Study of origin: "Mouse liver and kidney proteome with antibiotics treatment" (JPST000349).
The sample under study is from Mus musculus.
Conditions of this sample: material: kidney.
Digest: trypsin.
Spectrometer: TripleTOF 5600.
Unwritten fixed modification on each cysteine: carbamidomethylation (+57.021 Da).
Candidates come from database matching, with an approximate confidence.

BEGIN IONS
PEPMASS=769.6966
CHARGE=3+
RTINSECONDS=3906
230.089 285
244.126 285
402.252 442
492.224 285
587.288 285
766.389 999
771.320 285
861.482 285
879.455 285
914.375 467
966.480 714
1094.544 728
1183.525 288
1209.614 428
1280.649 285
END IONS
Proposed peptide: CTFDYVQIADGASINSYLGGR
Match confidence: 90%
Modifications: only the fixed ones; Calculated mass: 2306.0637 Da; Error: +1.8 ppm; Share of listed intensity explained: 46%; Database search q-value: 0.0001; Order not shown by the fragments: C1-Q7, I8-D10, G11-S13, N15-Y17, L18-R21
Assignments:
766.39,y7
1094.54,y11
914.38,b7
402.25,y4
879.46,y8